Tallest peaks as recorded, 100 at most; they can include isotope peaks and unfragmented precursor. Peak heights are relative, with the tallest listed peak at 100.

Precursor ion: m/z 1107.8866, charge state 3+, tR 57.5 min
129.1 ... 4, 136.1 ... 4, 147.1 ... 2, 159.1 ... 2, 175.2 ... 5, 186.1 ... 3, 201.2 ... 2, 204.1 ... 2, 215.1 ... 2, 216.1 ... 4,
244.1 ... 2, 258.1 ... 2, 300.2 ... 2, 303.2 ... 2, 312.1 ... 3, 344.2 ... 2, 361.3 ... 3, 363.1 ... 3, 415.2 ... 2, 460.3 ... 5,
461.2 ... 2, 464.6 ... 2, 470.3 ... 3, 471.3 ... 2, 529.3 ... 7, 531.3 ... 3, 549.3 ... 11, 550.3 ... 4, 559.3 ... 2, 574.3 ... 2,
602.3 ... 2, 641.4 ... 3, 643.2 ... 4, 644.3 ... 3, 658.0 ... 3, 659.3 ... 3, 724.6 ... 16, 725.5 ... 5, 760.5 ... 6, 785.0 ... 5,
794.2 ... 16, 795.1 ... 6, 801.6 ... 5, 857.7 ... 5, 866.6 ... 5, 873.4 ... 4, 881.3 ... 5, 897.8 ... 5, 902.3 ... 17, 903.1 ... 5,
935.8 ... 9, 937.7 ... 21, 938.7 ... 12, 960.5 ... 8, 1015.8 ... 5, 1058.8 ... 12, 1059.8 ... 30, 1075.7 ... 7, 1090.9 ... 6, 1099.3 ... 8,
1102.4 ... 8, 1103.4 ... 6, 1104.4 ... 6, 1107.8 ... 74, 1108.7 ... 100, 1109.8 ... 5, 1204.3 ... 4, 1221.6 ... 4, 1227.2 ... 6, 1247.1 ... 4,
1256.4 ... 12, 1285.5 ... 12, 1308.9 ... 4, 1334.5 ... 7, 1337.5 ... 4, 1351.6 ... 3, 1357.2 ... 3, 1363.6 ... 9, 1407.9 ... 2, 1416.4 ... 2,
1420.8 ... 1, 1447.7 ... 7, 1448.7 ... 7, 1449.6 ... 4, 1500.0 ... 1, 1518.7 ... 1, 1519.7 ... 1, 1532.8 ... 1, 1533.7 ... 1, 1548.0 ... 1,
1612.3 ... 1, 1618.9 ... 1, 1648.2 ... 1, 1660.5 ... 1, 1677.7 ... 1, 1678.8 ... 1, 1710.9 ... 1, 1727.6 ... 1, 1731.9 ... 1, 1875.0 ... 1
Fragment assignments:
ion	m/z
y1	175.2
y2	303.2
y4	529.3
y5	643.2
y7	873.4
y8	960.5
y11 2+	602.3
y13	1447.7
y13 2+	724.6
y14	1518.7
b2 2+	129.1
b15	1618.9
b16	1731.9
b16 2+	866.6
b17 2+	902.3
b18 2+	937.7
b19 3+	658.0
b20 2+	1059.8
b16-H2O 2+	857.7
y13 iso1	1448.7
y14 iso1	1519.7
Likeliest peptide: KKPQDMTLLSSQSSSLAAPFGSVSTENPEQR selected as M+1 (55%); or KKPQDMTLLSSQ[Deamidated]SSSLAAPFGSVSTENPEQR (10%)

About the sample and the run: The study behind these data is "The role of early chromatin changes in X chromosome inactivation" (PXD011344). This one is from Mus musculus. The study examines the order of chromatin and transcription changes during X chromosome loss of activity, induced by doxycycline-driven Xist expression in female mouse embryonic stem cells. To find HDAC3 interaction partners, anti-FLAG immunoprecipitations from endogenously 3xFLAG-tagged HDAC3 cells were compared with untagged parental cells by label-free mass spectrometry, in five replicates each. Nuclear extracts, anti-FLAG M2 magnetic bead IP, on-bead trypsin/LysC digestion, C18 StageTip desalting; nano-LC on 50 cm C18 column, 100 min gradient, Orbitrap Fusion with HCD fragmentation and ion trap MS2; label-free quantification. Experimental condition: strain: TX1072 female embryonic stem cell line or derived clone; material: embryonic stem cell nuclear extract; extract: anti-FLAG immunoprecipitation, on-bead digest. Digestion was done with trypsin. Data were collected with HCD fragmentation on Orbitrap Fusion. Fragments were measured at unit resolution, so match them within 0.5 m/z.